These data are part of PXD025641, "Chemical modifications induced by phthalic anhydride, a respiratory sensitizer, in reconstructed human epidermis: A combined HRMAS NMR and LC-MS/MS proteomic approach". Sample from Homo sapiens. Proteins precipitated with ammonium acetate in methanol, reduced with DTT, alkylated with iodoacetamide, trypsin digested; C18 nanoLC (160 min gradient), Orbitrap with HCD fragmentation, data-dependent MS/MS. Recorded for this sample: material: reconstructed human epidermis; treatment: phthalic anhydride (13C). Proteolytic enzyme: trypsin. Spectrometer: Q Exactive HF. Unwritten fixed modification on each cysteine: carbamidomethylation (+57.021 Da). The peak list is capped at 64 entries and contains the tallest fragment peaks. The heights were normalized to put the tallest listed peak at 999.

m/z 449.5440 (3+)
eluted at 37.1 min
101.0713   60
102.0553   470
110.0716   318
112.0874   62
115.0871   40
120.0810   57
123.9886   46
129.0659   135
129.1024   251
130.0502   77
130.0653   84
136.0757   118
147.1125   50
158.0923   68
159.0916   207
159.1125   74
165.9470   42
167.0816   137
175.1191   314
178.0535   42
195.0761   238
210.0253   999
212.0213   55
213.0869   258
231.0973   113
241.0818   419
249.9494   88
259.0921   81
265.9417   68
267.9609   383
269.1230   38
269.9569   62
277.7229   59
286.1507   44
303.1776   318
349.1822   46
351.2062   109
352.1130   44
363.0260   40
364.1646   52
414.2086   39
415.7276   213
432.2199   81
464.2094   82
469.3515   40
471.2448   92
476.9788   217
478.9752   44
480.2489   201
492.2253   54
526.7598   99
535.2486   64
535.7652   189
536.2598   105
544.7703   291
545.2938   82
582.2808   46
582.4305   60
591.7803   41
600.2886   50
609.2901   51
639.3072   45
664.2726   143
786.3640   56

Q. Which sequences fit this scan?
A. EEEEERLEQR
Posterior probability: 99%

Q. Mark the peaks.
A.
175.1191 y1 +R
303.1776 y2 +Q
432.2199 y3 +E
351.2062 y5++ +RL
415.7276 y6++ +E
480.2489 y7++ +E
544.7703 y8++ +E
609.2901 y9++ +E
259.0921 b2 +EE
158.0923 y1-NH3
286.1507 y2-NH3
414.2086 y3-H2O
471.2448 y7-H2O++
535.7652 y8-H2O++
536.2598 y8-NH3++
600.2886 y9-H2O++
241.0818 b2-H2O
102.0553 a1
231.0973 a2
101.0713 Imm-Q
112.0874 Imm-R-NH3